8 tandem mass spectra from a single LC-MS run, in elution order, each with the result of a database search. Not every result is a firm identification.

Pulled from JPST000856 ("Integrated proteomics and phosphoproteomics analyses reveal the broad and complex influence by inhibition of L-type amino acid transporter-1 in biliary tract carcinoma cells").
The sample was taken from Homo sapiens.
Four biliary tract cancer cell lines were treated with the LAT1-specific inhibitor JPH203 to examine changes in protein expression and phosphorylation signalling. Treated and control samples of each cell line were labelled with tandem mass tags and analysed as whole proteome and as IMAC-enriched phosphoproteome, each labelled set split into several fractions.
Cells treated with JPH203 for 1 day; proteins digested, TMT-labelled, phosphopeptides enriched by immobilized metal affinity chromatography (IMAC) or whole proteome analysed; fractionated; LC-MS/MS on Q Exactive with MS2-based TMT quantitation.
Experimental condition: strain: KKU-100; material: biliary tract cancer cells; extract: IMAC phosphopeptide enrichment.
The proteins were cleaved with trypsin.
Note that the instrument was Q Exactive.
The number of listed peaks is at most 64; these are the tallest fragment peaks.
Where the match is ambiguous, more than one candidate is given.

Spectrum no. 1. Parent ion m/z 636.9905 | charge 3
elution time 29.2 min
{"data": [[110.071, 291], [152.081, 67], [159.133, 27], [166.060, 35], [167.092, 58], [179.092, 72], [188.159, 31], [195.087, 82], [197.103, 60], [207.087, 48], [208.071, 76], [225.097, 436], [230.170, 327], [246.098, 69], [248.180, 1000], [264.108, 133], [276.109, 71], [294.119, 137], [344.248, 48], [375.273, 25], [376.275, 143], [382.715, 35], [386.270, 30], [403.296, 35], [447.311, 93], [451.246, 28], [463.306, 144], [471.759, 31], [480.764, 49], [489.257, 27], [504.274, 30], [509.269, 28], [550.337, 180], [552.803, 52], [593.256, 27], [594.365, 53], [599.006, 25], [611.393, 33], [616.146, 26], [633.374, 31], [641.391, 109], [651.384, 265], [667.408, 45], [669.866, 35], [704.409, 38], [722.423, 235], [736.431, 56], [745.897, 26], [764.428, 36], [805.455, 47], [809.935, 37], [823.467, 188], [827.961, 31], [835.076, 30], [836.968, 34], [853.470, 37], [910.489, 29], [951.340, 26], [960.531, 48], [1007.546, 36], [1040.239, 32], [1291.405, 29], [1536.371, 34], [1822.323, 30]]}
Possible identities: {"(tmt)-SHS(ph)LSQHTATSSK(tmt)": 0.40, "(tmt)-S(ph)HSLSQHTATSSK(tmt)": 0.35, "(tmt)-SHSLS(ph)QHTATSSK(tmt)": 0.20}
Peaks accounted for for the leading candidate: imm H = 110.071, intact tag = 230.170, y1 = 376.275, y2 = 463.306, y7-H2O++ = 471.759, y7++ = 480.764, y3 = 550.337, a3 = 593.256, y4-H2O = 633.374, y4 = 651.384, y5-H2O = 704.409, y5 = 722.423, y6-H2O = 805.455, y6 = 823.467, y7 = 960.531

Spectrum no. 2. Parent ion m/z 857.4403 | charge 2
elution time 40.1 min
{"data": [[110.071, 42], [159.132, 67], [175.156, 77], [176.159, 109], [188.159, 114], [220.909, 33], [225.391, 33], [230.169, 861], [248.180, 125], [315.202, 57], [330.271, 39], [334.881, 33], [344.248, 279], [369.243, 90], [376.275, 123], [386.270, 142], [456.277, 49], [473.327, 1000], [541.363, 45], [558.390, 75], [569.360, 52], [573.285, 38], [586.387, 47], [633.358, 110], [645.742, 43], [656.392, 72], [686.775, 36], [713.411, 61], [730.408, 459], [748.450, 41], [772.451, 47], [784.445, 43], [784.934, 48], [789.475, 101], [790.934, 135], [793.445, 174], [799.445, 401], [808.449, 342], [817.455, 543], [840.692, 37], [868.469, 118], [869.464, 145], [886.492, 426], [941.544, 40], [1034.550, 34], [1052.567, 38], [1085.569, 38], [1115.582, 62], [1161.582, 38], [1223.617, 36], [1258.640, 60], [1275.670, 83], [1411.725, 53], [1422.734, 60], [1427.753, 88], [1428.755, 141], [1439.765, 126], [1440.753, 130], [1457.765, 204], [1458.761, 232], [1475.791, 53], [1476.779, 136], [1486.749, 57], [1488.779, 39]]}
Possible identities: {"(tmt)-RSLSGSS(ph)PC(cam)PK(tmt)": 0.55, "(tmt)-RSLSGS(ph)SPC(cam)PK(tmt)": 0.45}
Peaks accounted for for the leading candidate: intact tag = 230.169, y1 = 376.275, b1 = 386.270, b2-NH3 = 456.277, y2 = 473.327, a3 = 558.390, b3-NH3 = 569.360, b3 = 586.387, y3 = 633.358, b4-NH3 = 656.392, b5-NH3 = 713.411, y4 = 730.408, parent-H3PO4++ = 808.449, b7-H3PO4 = 886.492

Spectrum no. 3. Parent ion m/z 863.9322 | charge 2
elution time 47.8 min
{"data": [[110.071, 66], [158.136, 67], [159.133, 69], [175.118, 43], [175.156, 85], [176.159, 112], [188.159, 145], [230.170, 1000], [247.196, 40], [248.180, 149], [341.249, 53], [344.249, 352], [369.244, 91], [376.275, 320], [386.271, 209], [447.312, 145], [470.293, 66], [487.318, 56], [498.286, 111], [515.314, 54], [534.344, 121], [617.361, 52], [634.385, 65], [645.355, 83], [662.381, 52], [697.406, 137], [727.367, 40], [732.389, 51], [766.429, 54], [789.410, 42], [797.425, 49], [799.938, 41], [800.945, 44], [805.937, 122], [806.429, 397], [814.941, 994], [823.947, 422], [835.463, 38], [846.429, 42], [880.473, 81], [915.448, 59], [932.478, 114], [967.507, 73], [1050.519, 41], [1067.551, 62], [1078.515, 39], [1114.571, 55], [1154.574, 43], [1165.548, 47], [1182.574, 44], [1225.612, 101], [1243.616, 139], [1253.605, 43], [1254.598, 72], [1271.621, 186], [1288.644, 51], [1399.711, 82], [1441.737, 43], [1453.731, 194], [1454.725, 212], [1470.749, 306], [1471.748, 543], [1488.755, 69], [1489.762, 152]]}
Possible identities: {"(tmt)-REFSGGS(ph)YSAK(tmt)": 0.99}
Peaks accounted for: intact tag = 230.170, y1 = 376.275, b1 = 386.271, y2 = 447.312, a2 = 487.318, b2-NH3 = 498.286, b2 = 515.314, y3 = 534.344, a3 = 634.385, b3-NH3 = 645.355, b3 = 662.381, y4 = 697.406, b4-NH3 = 732.389, y5-H3PO4 = 766.429, b5-NH3 = 789.410, b5 = 806.429, parent-H3PO4++ = 814.941, b6-NH3 = 846.429, y7-H3PO4 = 880.473, b7-H3PO4 = 932.478, y8-H3PO4 = 967.507, y9-H3PO4 = 1114.571, b9-H3PO4 = 1182.574, y10-H3PO4 = 1243.616, b10-H3PO4 = 1253.605

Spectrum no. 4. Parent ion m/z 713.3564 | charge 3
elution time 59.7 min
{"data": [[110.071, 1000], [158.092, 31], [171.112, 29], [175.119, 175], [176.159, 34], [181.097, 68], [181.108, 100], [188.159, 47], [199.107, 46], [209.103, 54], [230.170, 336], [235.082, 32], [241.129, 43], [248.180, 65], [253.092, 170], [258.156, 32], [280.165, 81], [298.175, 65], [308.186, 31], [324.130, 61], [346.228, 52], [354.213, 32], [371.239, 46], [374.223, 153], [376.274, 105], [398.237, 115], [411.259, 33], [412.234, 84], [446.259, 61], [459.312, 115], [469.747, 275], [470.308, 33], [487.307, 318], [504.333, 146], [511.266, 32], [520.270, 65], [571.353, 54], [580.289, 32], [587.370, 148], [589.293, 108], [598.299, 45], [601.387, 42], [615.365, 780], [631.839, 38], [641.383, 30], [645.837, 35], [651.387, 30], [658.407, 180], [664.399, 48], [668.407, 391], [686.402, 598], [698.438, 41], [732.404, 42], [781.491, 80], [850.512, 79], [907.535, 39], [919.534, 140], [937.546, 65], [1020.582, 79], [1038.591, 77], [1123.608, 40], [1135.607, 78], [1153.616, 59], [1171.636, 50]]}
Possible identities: {"(tmt)-GSLQAHDTSS(ph)LPTVIM(ox)R": 0.40, "(tmt)-GSLQAHDTS(ph)SLPTVIM(ox)R": 0.30, "(tmt)-GSLQAHDT(ph)SSLPTVIM(ox)R": 0.25}
Peaks accounted for for the leading candidate: imm H = 110.071, y1-NH3 = 158.092, internal PT-CO = 171.112, y1 = 175.119, internal PT-H2O = 181.097, internal AH-CO = 181.108, internal PT = 199.107, internal AH = 209.103, intact tag = 230.170, internal HD = 253.092, y2-CH4SO = 258.156, internal PTV-H2O = 280.165, internal PTV = 298.175, internal AHD = 324.130, a2 = 346.228, y3-CH4SO = 371.239, b2 = 374.223, internal LPTV = 411.259, b6++ = 412.234, a3 = 459.312, b7++ = 469.747, y4-CH4SO = 470.308, b3 = 487.307, b8-H2O++ = 511.266, b8++ = 520.270, y5-CH4SO = 571.353, a4 = 587.370, b10-H3PO4++ = 598.299, b4 = 615.365, a5 = 658.407, y6-CH4SO = 668.407, b5 = 686.402, y6 = 732.404, y7-CH4SO = 781.491

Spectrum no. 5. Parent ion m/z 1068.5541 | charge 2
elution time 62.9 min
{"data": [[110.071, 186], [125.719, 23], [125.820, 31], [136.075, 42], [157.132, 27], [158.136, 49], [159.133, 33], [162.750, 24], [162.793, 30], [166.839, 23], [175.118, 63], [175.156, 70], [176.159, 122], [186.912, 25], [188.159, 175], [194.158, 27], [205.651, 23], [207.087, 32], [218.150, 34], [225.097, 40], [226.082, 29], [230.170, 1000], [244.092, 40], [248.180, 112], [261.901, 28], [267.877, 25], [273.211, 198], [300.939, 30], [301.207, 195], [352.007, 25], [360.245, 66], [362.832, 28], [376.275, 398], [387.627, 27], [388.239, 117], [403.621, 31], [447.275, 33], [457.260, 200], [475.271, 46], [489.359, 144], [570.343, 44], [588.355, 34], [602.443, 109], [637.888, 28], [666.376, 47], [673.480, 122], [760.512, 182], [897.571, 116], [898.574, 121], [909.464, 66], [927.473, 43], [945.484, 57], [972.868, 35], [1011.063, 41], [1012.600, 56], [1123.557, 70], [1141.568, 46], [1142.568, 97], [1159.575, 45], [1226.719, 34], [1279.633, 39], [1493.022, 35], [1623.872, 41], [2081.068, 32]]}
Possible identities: {"(tmt)-ASS(ph)LNENVDHSALLK(tmt)": 0.95}
Peaks accounted for: imm H = 110.071, internal HS-H2O = 207.087, internal HS = 225.097, internal NE-H2O = 226.082, intact tag = 230.170, internal NE = 244.092, a1 = 273.211, b1 = 301.207, a2 = 360.245, y1 = 376.275, b2 = 388.239, b3-H3PO4 = 457.260, y2 = 489.359, b4-H3PO4 = 570.343, y3 = 602.443, y4 = 673.480, y5 = 760.512, y6 = 897.571, y6 13C = 898.574, b7-H3PO4 = 927.473, y7 = 1012.600, b9-H3PO4 = 1141.568

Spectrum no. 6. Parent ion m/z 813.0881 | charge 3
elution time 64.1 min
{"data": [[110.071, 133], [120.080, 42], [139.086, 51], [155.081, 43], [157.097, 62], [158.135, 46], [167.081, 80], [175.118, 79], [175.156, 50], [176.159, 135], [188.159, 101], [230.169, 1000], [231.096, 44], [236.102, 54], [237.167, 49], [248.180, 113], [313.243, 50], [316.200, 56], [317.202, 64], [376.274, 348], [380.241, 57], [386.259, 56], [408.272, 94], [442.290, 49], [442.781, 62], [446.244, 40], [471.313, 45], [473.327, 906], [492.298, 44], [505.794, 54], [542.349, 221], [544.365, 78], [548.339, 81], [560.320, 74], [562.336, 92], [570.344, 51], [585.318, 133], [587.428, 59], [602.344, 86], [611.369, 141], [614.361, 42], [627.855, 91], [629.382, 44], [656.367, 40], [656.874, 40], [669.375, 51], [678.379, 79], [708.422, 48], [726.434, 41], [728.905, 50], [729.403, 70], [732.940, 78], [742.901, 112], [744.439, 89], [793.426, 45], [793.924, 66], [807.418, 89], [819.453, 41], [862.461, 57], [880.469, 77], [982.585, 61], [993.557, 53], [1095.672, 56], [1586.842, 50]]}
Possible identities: {"(tmt)-SERPPTILMTEEPSS(ph)PK(tmt)": 0.95}
Peaks accounted for: intact tag = 230.169, internal TE = 231.096, y2++ = 237.167, b1 = 317.202, y1 = 376.274, b2 = 446.244, y2 = 473.327, b7++ = 505.794, y3-H3PO4 = 542.349, b8++ = 562.336, b3-NH3 = 585.318, b3 = 602.344, b9++ = 627.855, y4-H3PO4 = 629.382, b10-H2O++ = 669.375, b10++ = 678.379, y5-H3PO4 = 726.434, b11++ = 742.901, b12++ = 807.418, b6-NH3 = 880.469, b7-NH3 = 993.557

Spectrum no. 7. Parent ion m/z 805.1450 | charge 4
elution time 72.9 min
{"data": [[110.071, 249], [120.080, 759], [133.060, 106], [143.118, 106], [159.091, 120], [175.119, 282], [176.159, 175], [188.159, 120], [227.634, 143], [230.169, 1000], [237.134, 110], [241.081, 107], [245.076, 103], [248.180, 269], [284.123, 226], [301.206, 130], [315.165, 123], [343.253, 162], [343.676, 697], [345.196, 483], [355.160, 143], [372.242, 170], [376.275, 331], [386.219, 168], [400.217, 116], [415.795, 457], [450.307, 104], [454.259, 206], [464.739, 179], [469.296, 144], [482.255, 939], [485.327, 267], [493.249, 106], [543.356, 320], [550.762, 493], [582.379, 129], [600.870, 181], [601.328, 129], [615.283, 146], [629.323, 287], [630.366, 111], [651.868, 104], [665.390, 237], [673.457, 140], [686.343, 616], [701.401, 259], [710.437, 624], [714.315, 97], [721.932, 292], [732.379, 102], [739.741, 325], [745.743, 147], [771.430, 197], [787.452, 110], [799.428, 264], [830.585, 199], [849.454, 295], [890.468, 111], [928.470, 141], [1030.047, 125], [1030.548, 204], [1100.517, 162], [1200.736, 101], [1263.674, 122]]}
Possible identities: {"(tmt)-DHFGLEGDEESTMLEDSVS(ph)PK(tmt)K(tmt)": 0.95}
Peaks accounted for: imm H = 110.071, imm F = 120.080, intact tag = 230.169, internal DE = 245.076, b3++ = 315.165, b4++ = 343.676, b1 = 345.196, y1 = 376.275, b5++ = 400.217, y3++ = 415.795, y4-H3PO4++ = 450.307, a2 = 454.259, b6++ = 464.739, b2 = 482.255, b7++ = 493.249, y6-H3PO4++ = 543.356, b8++ = 550.762, y7-H3PO4++ = 600.870, a3 = 601.328, b9++ = 615.283, b3 = 629.323, y8-H3PO4++ = 665.390, b4 = 686.343, b11-H2O++ = 714.315, y9-H3PO4++ = 721.932, a5 = 771.430, y10-H3PO4++ = 787.452, b5 = 799.428, y3 = 830.585, b6 = 928.470, b8 = 1100.517, y7-H3PO4 = 1200.736

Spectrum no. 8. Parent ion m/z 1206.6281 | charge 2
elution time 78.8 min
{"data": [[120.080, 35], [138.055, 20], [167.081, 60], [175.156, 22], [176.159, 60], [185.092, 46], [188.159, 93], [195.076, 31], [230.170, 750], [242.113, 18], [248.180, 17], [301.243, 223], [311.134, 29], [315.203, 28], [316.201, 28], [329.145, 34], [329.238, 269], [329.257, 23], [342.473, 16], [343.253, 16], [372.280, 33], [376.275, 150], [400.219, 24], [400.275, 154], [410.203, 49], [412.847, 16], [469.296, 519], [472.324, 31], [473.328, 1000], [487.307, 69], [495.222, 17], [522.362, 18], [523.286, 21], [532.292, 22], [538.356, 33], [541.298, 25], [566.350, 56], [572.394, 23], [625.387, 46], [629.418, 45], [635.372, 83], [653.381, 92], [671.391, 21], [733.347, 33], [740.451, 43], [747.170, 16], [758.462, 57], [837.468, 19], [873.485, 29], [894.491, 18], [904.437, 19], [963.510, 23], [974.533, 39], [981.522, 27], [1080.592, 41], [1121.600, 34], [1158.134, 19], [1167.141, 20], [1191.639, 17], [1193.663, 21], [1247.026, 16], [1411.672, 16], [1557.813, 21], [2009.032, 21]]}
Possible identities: {"(tmt)-VAS(ph)PSPSGSVLFTDEGVPK(tmt)": 0.60, "(tmt)-VASPS(ph)PSGSVLFTDEGVPK(tmt)": 0.15, "(tmt)-VASPSPS(ph)GSVLFTDEGVPK(tmt)": 0.10, "(tmt)-VASPSPSGS(ph)VLFTDEGVPK(tmt)": 0.10}
Peaks accounted for for the leading candidate: imm F = 120.080, internal PS-H2O = 167.081, internal PS = 185.092, intact tag = 230.170, internal PSG = 242.113, a1 = 301.243, internal SPSG = 329.145, b1 = 329.238, a2 = 372.280, y1 = 376.275, b2 = 400.275, b3-H3PO4 = 469.296, y2 = 473.328, internal PSGSVL = 541.298, b4-H3PO4 = 566.350, y3 = 572.394, y4 = 629.418, b5-H3PO4 = 653.381, b5-H2O = 733.347, y5-H2O = 740.451, y5 = 758.462, b7-H3PO4 = 837.468, y6 = 873.485, b8-H3PO4 = 894.491, y7 = 974.533, b9-H3PO4 = 981.522, b10-H3PO4 = 1080.592, y8 = 1121.600, b11-H3PO4 = 1193.663